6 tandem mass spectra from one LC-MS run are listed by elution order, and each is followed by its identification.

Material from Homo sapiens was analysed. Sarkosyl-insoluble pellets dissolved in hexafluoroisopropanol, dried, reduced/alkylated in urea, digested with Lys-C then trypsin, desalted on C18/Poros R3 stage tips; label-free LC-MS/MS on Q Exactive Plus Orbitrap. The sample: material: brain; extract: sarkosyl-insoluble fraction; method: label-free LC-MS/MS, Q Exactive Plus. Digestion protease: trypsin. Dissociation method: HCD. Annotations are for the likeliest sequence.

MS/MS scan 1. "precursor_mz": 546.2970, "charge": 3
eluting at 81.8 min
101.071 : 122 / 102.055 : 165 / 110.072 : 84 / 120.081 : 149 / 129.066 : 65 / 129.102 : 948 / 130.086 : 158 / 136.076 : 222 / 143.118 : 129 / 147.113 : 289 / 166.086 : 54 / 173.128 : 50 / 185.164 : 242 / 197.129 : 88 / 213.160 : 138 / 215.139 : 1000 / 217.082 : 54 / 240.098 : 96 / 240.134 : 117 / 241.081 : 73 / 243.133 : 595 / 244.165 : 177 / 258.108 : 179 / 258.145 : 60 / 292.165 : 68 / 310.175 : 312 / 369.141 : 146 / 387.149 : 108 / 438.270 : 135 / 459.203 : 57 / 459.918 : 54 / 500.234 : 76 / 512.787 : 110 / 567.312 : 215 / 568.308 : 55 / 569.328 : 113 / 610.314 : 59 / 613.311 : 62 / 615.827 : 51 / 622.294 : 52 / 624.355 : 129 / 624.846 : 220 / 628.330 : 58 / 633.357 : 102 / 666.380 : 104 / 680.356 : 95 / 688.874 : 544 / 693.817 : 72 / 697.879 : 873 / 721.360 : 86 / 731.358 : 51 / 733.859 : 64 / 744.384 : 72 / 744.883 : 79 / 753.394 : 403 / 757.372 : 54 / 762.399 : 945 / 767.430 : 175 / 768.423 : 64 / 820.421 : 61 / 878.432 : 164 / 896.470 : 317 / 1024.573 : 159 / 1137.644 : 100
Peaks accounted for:
- y1 +K, 147.113
- y2 +Y, 310.175
- y3 +K, 438.270
- y4 +E, 567.312
- y5 +V, 666.380
- y6 +T, 767.430
- y7 +E, 896.470
- y8 +K, 1024.573
- y8(2+), 512.787
- y9 +L, 1137.644
- y9(2+), 569.328
- y10(2+) +Q, 633.357
- y11(2+) +E, 697.879
- y12(2+) +E, 762.399
- b2 +LE, 243.133
- b4 +EQ, 500.234
- y1-H2O, 129.102
- y1-NH3, 130.086
- y2-H2O, 292.165
- y10-H2O(2+), 624.355
- y10-NH3(2+), 624.846
- y11-H2O(2+), 688.874
- y12-H2O(2+), 753.394
- a2, 215.139
- int. EQ-H2O, 240.098
- int. KE-H2O, 240.134
- int. EQ, 258.108
- int. KE, 258.145
- int. EEQ-H2O, 369.141
- int. EEQ, 387.149
- imm(Q), 101.071
- imm(E), 102.055
- imm(Y), 136.076
Peptide: LEEQLKETVEKYK, very strong

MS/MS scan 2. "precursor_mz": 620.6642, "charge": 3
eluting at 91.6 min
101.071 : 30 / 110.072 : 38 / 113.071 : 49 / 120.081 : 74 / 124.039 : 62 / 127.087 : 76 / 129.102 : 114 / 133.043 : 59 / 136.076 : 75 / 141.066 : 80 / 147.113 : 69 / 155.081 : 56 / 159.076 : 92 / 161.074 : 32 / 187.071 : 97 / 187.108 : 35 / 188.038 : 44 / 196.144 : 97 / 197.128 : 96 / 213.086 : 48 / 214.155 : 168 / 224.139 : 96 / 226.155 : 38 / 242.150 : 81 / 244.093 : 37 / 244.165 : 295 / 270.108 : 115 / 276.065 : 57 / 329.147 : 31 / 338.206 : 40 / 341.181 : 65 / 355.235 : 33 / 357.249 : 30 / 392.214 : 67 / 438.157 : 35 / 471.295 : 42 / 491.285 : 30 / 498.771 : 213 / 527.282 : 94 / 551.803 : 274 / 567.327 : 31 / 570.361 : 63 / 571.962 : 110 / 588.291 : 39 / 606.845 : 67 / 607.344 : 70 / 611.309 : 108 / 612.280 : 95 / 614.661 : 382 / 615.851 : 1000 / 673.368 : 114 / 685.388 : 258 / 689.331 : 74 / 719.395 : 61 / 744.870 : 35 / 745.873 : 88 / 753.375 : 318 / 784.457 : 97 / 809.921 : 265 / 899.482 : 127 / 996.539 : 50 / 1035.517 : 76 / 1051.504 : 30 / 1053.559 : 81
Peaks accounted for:
- y1 +K, 147.113
- y9(2+), 567.327
- y10(2+) +P, 615.851
- y11(2+) +D, 673.368
- y12(2+) +C(+57.02), 753.375
- y13(2+) +I, 809.921
- b2 +QL, 242.150
- b3 +I, 355.235
- y1-H2O, 129.102
- y10-H2O(2+), 606.845
- y10-NH3(2+), 607.344
- y12-NH3(2+), 744.870
- b2-H2O, 224.139
- b3-NH3, 338.206
- b5-H2O, 612.280
- a1, 101.071
- a2, 214.155
- precursor-H2O(3+), 614.661
- int. DP, 213.086
- int. C(+57.02)D, 276.065
- imm(C(cam)), 133.043
- imm(Y), 136.076
Peptide: QLIC(+57.02)DPSYIPDRVRK, strong
Looks chimeric with: GEGPDVDVNLPK, 2+, precursor 620.31. Ions: b2 187.071, b3 244.093, y2 244.165, y3 357.249, y4 471.295, y5 570.361, y6 685.388, y7 784.457, y8 899.482, y9 996.539, y10 1053.559

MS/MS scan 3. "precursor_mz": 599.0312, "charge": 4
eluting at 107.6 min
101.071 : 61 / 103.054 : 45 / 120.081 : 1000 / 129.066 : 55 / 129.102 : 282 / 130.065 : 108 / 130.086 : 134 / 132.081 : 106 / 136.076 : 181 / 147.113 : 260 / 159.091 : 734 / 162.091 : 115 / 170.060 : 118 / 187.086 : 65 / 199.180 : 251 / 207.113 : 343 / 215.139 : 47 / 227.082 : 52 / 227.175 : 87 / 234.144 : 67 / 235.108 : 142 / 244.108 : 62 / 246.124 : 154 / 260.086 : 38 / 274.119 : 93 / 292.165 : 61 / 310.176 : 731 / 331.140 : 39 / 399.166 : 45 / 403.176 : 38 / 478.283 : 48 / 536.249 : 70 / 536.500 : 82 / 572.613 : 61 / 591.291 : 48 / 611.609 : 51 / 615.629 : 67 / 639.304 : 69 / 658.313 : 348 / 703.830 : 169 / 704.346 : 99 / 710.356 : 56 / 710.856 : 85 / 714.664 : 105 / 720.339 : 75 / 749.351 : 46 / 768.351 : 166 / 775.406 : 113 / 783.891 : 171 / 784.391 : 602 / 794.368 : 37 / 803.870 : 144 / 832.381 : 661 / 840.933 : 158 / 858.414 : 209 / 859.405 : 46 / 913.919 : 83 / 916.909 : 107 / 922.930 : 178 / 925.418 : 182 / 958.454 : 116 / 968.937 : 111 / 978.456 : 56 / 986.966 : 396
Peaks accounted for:
- y1 +K, 147.113
- y2 +Y, 310.176
- y12(2+), 639.304
- y16(2+), 858.414
- y16(3+), 572.613
- y17(2+) +E, 922.930
- y17(3+), 615.629
- y18(2+) +A, 958.454
- y19(2+) +G, 986.966
- y19(3+), 658.313
- y20(3+) +W, 720.339
- y21(3+) +S, 749.351
- b2 +FS, 235.108
- y1-H2O, 129.102
- y1-NH3, 130.086
- y2-H2O, 292.165
- y19-NH3(2+), 978.456
- b3-H2O, 403.176
- a2, 207.113
- int. GA, 129.066
- int. WG, 244.108
- int. SW-CO, 246.124
- int. SW, 274.119
- int. SWG, 331.140
- imm(Q), 101.071
- imm(F), 120.081
- imm(Y), 136.076
- imm(W), 159.091
Peptide: FSWGAEGQRPGFGYGGRASDYK, strong

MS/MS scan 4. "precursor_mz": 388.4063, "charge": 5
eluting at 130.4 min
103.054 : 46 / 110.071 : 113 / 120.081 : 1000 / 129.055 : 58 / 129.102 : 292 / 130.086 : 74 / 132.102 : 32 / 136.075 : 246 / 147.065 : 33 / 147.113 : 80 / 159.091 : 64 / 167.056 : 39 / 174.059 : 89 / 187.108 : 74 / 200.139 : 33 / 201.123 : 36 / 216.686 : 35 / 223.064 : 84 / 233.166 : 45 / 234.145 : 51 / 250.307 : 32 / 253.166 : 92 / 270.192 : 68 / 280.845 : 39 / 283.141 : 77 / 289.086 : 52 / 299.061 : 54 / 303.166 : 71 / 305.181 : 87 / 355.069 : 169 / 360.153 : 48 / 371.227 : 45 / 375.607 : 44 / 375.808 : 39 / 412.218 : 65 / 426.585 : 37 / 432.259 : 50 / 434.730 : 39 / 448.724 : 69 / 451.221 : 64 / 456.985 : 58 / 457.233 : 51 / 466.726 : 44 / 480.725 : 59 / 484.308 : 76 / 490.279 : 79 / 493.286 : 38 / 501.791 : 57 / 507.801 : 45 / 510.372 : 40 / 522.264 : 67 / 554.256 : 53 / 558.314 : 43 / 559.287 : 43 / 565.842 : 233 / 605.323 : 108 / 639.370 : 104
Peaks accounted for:
- y1 +K, 147.113
- y2 +S, 234.145
- y3 +A, 305.181
- y6 +GDK, 605.323
- y6(2+), 303.166
- y10(2+), 558.314
- b2 +LR, 270.192
- b4 +YG, 490.279
- b7(2+) +M(+15.99)WH, 480.725
- b8(2+) +F, 554.256
- y1-H2O, 129.102
- y1-NH3, 130.086
- b2-NH3, 253.166
- precursor-CH4SO(5+), 375.607
- int. KA, 200.139
- imm(H), 110.071
- imm(F), 120.081
- imm(Y), 136.075
- imm(W), 159.091
- precursor-CH4SO(5+) 13C, 375.808
Peptide: LRYGM(+15.99)WHFLLGDKASK, very strong

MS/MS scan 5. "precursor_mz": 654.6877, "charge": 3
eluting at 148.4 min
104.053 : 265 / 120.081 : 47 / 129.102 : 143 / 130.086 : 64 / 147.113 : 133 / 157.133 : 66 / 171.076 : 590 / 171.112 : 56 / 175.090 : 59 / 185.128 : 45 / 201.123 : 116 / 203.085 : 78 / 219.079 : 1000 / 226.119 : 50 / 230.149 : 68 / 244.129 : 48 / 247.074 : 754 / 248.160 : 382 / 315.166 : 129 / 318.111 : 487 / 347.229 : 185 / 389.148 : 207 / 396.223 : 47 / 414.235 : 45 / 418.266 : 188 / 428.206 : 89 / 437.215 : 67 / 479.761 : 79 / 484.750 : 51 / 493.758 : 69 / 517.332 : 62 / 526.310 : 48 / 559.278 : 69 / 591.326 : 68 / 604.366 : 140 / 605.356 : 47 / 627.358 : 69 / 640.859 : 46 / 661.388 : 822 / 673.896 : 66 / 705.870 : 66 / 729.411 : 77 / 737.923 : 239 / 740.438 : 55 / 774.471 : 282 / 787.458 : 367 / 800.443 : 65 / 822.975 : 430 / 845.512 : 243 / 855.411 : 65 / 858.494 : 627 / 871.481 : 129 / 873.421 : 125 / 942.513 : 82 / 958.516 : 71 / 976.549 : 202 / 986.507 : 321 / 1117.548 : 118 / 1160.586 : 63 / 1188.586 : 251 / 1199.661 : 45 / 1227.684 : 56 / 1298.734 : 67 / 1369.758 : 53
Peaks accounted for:
- y1 +K, 147.113
- y2 +T, 248.160
- y3 +V, 347.229
- y4 +A, 418.266
- y5 +V, 517.332
- y6 +S, 604.366
- y7 +G, 661.388
- y8 +L, 774.471
- y9 +A, 845.512
- y10 +M, 976.549
- y13(2+) +RTL, 673.896
- y14(2+) +Q, 737.923
- y15(2+) +V, 787.458
- y16(2+) +A, 822.975
- y17(2+) +A, 858.494
- b2 +DM, 247.074
- b3 +A, 318.111
- b4 +A, 389.148
- b8, 873.421
- b8(2+), 437.215
- b9 +L, 986.507
- b9(2+), 493.758
- b10 +M, 1117.548
- b10(2+), 559.278
- b11 +A, 1188.586
- y1-H2O, 129.102
- y1-NH3, 130.086
- y2-H2O, 230.149
- y4-NH3(2+), 201.123
- y14-NH3(2+), 729.411
- b8-H2O, 855.411
- b8-H2O(2+), 428.206
- b9-H2O(2+), 484.750
- a2, 219.079
- a9, 958.516
- a11, 1160.586
- int. AL-CO, 157.133
- int. AV, 171.112
- int. MA-CO, 175.090
- int. AL, 185.128
- int. MA, 203.085
- int. GSV-H2O, 226.119
- int. GSV, 244.129
- int. GSVA, 315.166
- imm(M), 104.053
Peptide: DMAAVQRTLMALGSVAVTK, very strong

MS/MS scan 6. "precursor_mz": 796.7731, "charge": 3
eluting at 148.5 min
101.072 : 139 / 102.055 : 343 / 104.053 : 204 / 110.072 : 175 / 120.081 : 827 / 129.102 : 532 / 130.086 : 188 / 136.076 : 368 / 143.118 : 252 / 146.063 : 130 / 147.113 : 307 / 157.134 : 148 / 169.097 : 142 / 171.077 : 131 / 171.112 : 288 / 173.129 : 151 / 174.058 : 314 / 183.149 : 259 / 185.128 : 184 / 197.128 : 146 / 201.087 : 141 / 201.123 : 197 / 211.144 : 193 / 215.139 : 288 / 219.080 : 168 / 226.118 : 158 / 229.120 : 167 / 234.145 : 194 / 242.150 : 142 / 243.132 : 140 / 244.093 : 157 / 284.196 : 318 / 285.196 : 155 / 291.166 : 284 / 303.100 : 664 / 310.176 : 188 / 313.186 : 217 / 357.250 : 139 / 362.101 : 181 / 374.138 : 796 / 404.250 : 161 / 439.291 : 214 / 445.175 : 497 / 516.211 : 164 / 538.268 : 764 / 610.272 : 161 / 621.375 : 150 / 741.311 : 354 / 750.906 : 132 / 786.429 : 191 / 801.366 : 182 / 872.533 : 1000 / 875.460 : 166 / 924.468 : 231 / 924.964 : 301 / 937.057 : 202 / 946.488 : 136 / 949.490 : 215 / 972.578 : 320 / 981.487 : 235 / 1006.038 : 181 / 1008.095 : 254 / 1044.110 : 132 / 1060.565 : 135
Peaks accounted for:
- y1 +K, 147.113
- y3 +SG, 291.166
- y4 +L, 404.250
- y17(2+), 872.533
- y18(2+) +E, 937.057
- y19(2+) +A, 972.578
- y20(2+) +A, 1008.095
- b1 +(+42.01)-M, 174.058
- b2 +E, 303.100
- b3 +A, 374.138
- b4 +A, 445.175
- b5 +A, 516.211
- y1-H2O, 129.102
- y1-NH3, 130.086
- a1, 146.063
- int. LAG, 242.150
- imm(E), 102.055
- imm(M), 104.053
- imm(H), 110.072
Peptide: (+42.01)-MEAAAEPGNLAGVRHIILVLSGK, strong